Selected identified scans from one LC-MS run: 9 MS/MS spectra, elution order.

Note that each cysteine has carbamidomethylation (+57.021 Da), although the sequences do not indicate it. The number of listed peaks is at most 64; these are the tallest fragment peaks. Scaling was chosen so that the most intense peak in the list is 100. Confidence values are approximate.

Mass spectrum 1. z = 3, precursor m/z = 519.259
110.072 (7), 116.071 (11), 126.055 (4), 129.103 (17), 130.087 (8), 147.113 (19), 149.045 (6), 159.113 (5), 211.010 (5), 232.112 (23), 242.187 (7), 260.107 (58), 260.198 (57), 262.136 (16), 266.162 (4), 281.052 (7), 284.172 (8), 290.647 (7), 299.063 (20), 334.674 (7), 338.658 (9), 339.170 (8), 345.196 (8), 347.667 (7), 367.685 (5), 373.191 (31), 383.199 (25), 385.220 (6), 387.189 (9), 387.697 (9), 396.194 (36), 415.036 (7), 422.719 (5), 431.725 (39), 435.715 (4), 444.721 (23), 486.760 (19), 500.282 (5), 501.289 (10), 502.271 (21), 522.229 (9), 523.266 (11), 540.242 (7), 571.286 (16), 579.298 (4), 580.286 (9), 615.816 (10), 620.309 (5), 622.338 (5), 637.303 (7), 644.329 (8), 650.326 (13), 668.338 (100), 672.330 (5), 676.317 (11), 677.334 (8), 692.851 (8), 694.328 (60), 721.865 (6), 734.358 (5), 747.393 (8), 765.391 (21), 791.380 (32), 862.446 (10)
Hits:
1. GGGPGPRDPPPGETHK [99%]
Source protein: Ras-related protein R-Ras (Rras, P10833)
Protein's organism: Mus musculus
Fragment matches: 668.338 y6, 694.328 b8, 431.725 y8++, 396.194 b9++, 791.380 b9, 383.199 y7++, 444.721 b10++, 765.391 y7, 147.113 y1, 129.103 y1-H2O, 571.286 y5, 650.326 y6-H2O, 676.317 b8-H2O, 523.266 int PGPRD, 615.816 y11++, 862.446 y8, 338.658 b8-H2O++, 387.189 b9-H2O++, 522.229 int PGETH, 692.851 y13++, 130.087 y1-NH3, 284.172 y2, 644.329 y12++, 347.667 b8++, 110.072 Imm-H, 334.674 y6++, 385.220 y3, 422.719 y8-H2O++, 579.298 b7, 266.162 y2-H2O, 435.715 b10-H2O++

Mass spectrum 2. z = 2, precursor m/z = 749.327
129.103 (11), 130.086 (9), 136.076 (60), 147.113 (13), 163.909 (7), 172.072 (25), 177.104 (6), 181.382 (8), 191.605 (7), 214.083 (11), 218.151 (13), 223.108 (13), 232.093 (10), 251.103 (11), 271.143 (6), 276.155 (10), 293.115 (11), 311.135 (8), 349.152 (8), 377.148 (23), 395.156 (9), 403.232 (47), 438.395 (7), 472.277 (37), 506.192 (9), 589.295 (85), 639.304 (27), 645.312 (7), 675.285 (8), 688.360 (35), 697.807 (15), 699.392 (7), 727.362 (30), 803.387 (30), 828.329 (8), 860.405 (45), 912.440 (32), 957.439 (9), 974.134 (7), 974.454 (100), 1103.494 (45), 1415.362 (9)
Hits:
1. SGSYENGDVGEGQAK [99%]
Source protein: Inositol 1,4,5-trisphosphate-gated calcium channel ITPR2 (Itpr2, Q9Z329)
Protein's organism: Mus musculus
Fragment matches: 974.454 y10, 589.295 y6, 136.076 Imm-Y, 403.232 y4, 1103.494 y11, 860.405 y9, 688.360 y7, 803.387 y8, 172.072 int NG, 377.148 b4-H2O, 223.108 int SY-CO, 147.113 y1, 218.151 y2, 214.083 b3-H2O, 129.103 y1-H2O, 293.115 int YE, 251.103 int SY, 232.093 b3, 957.439 y10-NH3, 506.192 b5-H2O, 130.086 y1-NH3, 395.156 b4

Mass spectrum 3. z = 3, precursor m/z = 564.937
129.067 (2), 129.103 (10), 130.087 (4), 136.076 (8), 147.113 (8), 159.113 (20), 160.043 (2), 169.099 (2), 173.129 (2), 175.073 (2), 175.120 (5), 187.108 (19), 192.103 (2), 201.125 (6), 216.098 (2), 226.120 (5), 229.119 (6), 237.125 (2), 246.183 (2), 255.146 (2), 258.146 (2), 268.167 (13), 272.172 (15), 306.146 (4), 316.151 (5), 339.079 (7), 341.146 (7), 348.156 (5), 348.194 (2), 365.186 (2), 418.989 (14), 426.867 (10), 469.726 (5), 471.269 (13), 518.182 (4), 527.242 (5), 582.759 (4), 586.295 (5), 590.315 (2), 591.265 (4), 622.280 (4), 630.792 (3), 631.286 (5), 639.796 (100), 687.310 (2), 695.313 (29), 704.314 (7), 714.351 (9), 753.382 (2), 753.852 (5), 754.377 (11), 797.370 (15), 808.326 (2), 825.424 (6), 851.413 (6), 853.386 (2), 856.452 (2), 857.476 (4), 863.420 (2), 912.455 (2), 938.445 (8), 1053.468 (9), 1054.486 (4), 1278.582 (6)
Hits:
1. VSVEPQDSHQDAQPR [99%]
Source protein: Solute carrier organic anion transporter family member 2B1 (Slco2b1, Q8BXB6)
Protein's organism: Mus musculus
Fragment matches: 639.796 y11++, 695.313 y12-H2O++, 159.113 a2, 187.108 b2, 797.370 y14++, 272.172 y2, 268.167 b3-H2O, 471.269 y4, 714.351 y6, 1053.468 y9, 938.445 y8, 341.146 int PQD, 704.314 y12++, 201.125 int VE-CO, 1278.582 y11, 851.413 y7, 229.119 int VE, 586.295 y5, 469.726 y8++, 316.151 int SVE, 753.852 y13++, 226.120 int PQ, 631.286 y11-NH3++, 175.120 y1, 527.242 y9++, 591.265 y10++, 582.759 y10-NH3++, 630.792 y11-H2O++, 255.146 y2-NH3, 169.099 b2-H2O, 192.103 y3-NH3++

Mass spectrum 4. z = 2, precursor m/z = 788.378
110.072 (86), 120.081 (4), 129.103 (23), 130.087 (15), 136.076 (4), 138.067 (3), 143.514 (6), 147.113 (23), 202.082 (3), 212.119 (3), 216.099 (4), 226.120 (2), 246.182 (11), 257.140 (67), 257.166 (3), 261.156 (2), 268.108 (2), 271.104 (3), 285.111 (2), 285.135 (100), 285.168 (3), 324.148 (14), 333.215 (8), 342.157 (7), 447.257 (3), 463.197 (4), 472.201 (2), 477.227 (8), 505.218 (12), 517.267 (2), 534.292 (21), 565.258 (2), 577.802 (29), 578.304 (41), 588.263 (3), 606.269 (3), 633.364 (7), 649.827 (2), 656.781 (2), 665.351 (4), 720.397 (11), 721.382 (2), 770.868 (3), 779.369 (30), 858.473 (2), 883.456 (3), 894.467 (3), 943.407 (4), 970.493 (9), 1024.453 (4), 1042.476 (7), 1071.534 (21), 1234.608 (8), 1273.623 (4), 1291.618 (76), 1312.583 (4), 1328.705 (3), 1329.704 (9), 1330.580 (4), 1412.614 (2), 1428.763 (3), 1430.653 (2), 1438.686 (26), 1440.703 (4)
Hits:
1. HFGYTSYSVSNSVK [99%]
Source protein: Cathepsin B (Ctsb, P10605)
Protein's organism: Mus musculus
Fragment matches: 285.135 b2, 110.072 Imm-H, 1291.618 y12, 257.140 a2, 779.369 prec-H2O++, 1438.686 y13, 147.113 y1, 129.103 y1-H2O, 1071.534 y10, 534.292 y5, 130.087 y1-NH3, 324.148 b3-H2O, 505.218 b4, 720.397 y7, 246.182 y2, 970.493 y9, 1234.608 y11, 333.215 y3, 477.227 y9-NH3++, 633.364 y6, 1042.476 b9, 342.157 b3, 463.197 b8-H2O++, 136.076 Imm-Y, 1312.583 b12-H2O, 120.081 Imm-F, 1273.623 y12-H2O, 1024.453 b9-H2O, 1330.580 b12, 943.407 b8, 883.456 y8, 606.269 b5, 202.082 int SN, 588.263 b5-H2O, 447.257 y4, 1412.614 b13-NH3, 517.267 y5-NH3, 472.201 b8++, 656.781 b12-H2O++, 565.258 b10++

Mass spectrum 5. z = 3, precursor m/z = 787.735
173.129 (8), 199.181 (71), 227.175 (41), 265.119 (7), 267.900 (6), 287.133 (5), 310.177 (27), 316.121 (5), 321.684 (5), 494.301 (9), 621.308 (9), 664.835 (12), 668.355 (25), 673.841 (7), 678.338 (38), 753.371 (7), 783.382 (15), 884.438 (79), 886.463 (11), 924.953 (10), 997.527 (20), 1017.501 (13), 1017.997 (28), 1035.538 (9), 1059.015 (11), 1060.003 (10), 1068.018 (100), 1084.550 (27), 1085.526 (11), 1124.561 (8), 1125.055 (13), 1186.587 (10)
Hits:
1. LLTGQYRDTQTSITDSSAIYK [99%]
Source protein: Signal recognition particle receptor subunit beta (Srprb, P47758)
Protein's organism: Mus musculus
Fragment matches: 1068.018 y19++, 884.438 y8, 199.181 a2, 227.175 b2, 1017.997 b19-NH3++, 1084.550 y10, 310.177 y2, 668.355 y6, 997.527 y9, 783.382 y7, 1017.501 y18++, 1125.055 y20++ 13C, 1059.015 y19-H2O++, 924.953 y16++, 494.301 y4, 1124.561 y20++, 673.841 b12-H2O++, 287.133 int TGQ

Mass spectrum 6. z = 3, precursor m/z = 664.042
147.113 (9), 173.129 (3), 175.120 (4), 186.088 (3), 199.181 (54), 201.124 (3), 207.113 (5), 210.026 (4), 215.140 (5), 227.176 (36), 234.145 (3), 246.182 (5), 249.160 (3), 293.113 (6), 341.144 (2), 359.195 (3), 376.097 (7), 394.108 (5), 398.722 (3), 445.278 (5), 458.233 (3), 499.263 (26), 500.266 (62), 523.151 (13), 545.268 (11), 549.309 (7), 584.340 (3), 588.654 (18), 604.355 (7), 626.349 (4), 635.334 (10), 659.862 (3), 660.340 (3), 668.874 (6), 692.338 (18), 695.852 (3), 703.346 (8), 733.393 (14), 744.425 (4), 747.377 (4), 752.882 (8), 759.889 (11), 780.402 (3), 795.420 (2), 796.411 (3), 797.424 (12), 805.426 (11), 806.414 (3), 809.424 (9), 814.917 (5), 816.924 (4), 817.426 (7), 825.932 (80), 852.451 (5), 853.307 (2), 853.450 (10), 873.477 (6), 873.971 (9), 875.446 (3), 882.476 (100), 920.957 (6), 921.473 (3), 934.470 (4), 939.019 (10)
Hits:
1. LLLGQEEGLRHGLEAQVK [99%]
Source protein: Cingulin (Cgn, P59242)
Protein's organism: Mus musculus
Fragment matches: 882.476 y16++, 825.932 y15++, 199.181 a2, 227.176 b2, 588.654 y16+++, 733.393 y13++, 797.424 y14++, 939.019 y17++, 873.971 y16-H2O++ 13C, 147.113 y1, 817.426 y15-NH3++, 604.355 y11++, 873.477 y16-H2O++, 668.874 y12++, 246.182 y2, 445.278 y4, 816.924 y15-H2O++, 626.349 y17+++, 744.425 y7, 659.862 y12-H2O++, 186.088 int GQ

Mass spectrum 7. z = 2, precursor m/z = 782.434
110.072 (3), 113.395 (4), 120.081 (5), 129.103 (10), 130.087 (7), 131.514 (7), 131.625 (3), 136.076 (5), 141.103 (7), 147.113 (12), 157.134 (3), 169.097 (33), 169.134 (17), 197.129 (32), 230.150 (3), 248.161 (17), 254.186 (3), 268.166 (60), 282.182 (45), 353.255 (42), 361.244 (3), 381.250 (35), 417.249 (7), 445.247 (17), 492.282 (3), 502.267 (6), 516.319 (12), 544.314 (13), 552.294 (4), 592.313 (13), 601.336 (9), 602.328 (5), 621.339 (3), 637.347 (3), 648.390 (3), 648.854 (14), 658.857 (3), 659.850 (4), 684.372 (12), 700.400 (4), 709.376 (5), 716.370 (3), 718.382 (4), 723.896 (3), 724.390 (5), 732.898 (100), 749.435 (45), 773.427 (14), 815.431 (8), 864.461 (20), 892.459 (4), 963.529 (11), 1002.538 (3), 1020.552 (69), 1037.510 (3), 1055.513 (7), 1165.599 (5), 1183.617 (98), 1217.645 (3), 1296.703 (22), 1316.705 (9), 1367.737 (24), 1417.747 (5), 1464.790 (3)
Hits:
1. VPAIYGVDTRMLTK [99%]
Source protein: Carbamoyl-phosphate synthase [ammonia], mitochondrial (Cps1, Q8C196)
Protein's organism: Mus musculus
Fragment matches: 732.898 y13++, 1183.617 y10, 1020.552 y9, 268.166 b3, 749.435 y6, 282.182 int PAI, 353.255 a4, 381.250 b4, 169.097 int PA, 197.129 b2, 1367.737 y12, 1296.703 y11, 864.461 y7, 169.134 a2, 445.247 int PAIY, 248.161 y2, 648.854 y11++, 773.427 prec-H2O++, 592.313 y10++, 544.314 b5, 684.372 y12++, 516.319 a5, 147.113 y1, 963.529 y8, 129.103 y1-H2O, 601.336 b6, 1316.705 b12, 815.431 b8, 141.103 int PA-CO, 130.087 y1-NH3, 502.267 y9-NH3++, 136.076 Imm-Y, 1417.747 b13, 1165.599 y10-H2O, 724.390 y13-NH3++, 709.376 b13++, 700.400 b7, 1002.538 y9-H2O, 1464.790 y13, 658.857 b12++, 230.150 y2-H2O, 648.390 y5, 361.244 y3, 492.282 y4, 723.896 y13-H2O++

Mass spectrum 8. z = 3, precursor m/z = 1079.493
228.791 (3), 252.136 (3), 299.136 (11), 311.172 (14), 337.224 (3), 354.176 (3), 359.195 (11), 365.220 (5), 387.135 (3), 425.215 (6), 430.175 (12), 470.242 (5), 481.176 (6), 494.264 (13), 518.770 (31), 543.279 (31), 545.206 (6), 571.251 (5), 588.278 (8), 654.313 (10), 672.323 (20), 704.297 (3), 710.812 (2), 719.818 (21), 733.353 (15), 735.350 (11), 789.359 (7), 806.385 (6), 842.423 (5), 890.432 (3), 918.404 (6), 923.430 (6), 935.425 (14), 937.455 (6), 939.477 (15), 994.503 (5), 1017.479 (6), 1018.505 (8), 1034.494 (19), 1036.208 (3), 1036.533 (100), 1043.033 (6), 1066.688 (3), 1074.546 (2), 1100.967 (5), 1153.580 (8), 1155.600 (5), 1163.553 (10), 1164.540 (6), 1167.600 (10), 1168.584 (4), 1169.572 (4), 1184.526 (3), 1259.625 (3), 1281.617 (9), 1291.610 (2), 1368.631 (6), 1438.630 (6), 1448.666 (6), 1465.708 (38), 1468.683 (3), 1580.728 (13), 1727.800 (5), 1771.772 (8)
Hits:
1. NPVNYFAEVEQM[+15.9949]AFDPSNMPPGIEPSPDK [99%]
Source protein: Catalase (Cat, P24270)
Protein's organism: Mus musculus
Fragment matches: 1036.533 y10, 1465.708 y14, 518.770 y10++, 543.279 y5, 672.323 y6, 1034.494 b9, 733.353 y14++, 939.477 y9, 311.172 b3, 935.425 b8, 494.264 int PPGIE, 1580.728 y15, 430.175 int PSNM, 359.195 y3, 735.350 b6, 299.136 int PSN, 1163.553 b10, 654.313 y6-H2O, 1281.617 y12, 1771.772 b15, 588.278 b5, 789.359 b7-NH3, 918.404 b8-NH3, 1017.479 b9-NH3, 425.215 b4, 806.385 b7, 1368.631 y13, 1438.630 b12, 1448.666 y14-NH3, 481.176 int M[+15.9949]AFD, 571.251 b5-NH3, 1727.800 y16, 365.220 int PPGI, 470.242 y9++, 842.423 y8, 252.136 int PPG, 1291.610 b11

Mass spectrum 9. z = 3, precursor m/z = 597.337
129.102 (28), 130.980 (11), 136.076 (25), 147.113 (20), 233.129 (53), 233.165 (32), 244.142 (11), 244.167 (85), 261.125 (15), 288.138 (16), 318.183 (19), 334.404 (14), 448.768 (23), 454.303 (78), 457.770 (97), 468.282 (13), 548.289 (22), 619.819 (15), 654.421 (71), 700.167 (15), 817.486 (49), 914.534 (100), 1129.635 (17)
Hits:
1. LFGMVLGSAPYTVPLPK [99%]
Source protein: MICOS complex subunit Mic60 (Immt, Q8CAQ8)
Protein's organism: Mus musculus
Fragment matches: 914.534 y8, 457.770 y8++, 244.167 y2, 454.303 y4, 654.421 y6, 233.129 int PY-CO, 817.486 y7, 233.165 a2, 129.102 y1-H2O, 136.076 Imm-Y, 448.768 y8-H2O++, 548.289 b5, 147.113 y1, 318.183 b3, 1129.635 y11, 288.138 int GMV, 261.125 int PY

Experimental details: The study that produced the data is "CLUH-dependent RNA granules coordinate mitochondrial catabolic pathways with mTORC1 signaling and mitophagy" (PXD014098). Species of origin: Mus musculus. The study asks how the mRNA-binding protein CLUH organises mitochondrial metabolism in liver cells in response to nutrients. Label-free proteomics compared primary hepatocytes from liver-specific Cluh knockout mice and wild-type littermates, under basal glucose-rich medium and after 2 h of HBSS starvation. Proteins extracted in 4% SDS, acetone precipitated, reduced/alkylated, LysC/trypsin digested, SDB-RPS StageTip desalted; Easy nLC 1000 with 50 cm C18 column, 240 min gradient, Q Exactive Plus DDA top10 HCD; MaxQuant LFQ. Recorded for this sample: material: primary hepatocytes; genotype: liver-specific Cluh knockout. Digested with trypsin. Fragmentation used: HCD.